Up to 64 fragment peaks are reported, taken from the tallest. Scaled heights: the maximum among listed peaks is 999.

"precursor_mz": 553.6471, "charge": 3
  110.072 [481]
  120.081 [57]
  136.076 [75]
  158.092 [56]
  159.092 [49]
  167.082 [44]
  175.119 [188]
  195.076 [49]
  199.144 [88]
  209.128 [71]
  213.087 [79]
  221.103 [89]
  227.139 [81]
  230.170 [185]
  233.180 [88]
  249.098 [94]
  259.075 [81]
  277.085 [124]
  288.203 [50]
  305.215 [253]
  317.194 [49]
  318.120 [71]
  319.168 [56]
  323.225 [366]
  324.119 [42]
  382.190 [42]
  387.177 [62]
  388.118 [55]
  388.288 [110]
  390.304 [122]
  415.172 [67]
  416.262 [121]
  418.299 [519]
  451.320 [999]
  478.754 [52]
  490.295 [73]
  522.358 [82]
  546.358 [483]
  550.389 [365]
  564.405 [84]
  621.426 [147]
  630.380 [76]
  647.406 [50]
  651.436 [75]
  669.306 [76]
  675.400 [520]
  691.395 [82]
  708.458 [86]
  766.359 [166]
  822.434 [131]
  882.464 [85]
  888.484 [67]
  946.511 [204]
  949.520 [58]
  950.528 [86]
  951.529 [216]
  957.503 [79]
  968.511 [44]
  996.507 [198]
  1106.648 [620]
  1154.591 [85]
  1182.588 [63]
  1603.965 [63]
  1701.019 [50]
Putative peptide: [TMTpro]-LQEM[Oxidation]ESAVK[TMTpro] (0.99)
Mods: a TMTpro tag on the N-terminus, oxidation on M4 and a TMTpro tag on K9
Precursor mass error: -0.7 ppm
Share of listed intensity explained: 39%
Bonds covered: 8 of 8
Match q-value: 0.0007
Protein: Myosin-9 (MYH9, A0A9F2QYK1)
Position in protein: 1794-1802
Residues the ladder does not order: none
What each peak is:
mz,ion
305.215,whole tag
390.304,a1
418.299,b1
451.320,y1
546.358,b2
550.389,y2
621.426,y3
647.406,a3
675.400,b3
708.458,y4
822.434,b4

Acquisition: The material is from Python bivittatus. The sample: material: heart ventricle tissue; mixed: pooled feeding timepoints (TMT multiplex). Peptides were produced with trypsin as the protease. Mass spectrometer: Q Exactive HF-X. Fragment m/z values are singly charged equivalents where a charge could be assigned, and as recorded otherwise.